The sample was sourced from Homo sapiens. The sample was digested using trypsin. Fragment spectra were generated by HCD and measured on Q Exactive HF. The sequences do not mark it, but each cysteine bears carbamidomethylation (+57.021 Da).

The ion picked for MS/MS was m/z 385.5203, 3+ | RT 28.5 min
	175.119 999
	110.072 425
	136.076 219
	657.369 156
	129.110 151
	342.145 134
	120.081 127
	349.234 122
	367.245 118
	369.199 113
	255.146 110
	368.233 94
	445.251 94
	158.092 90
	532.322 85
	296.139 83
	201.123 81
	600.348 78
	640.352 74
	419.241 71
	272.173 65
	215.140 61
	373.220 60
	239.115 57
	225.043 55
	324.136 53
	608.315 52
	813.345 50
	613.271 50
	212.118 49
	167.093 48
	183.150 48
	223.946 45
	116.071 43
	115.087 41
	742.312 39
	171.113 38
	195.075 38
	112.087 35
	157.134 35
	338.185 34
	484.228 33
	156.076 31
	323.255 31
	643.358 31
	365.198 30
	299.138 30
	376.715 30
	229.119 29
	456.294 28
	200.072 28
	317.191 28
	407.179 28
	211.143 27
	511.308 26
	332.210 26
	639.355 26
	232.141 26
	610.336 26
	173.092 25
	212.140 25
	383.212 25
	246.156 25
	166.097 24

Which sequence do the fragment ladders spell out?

The neutral mass of the precursor (m/z 385.5203, 3+) is 1153.539 Da.

y series (read from the C-terminus; start 19.018, water plus a proton):
y1 175.119: +156.101 = R
y2 232.141: +57.022 = G
y3 369.199: +137.058 = H
y4 484.228: +115.029 = D
y5 613.271: +129.043 = E
y6 742.312: +129.041 = E
y7 813.345: +71.033 = A
From the last y ion to the intact peptide (MH+): 341.20 = residues left unassigned

What the steps support is [341.20 Da]AEEDHGR; they leave the rest open.

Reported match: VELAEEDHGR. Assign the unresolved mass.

The gap of 341.20 is VEL, calculated 341.195.
Whole peptide: calculated 1153.536 Da, measured 1153.539.

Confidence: 99%
Matched peaks:
- y1, 175.119
- y2, 232.141
- y3, 369.199
- y4, 484.228
- y5, 613.271
- y6, 742.312
- y7, 813.345
- y7 2+, 407.179
- b2, 229.119
- y1-NH3, 158.092
- a2, 201.123
- Imm-H, 110.072
- Imm-R-NH3, 112.087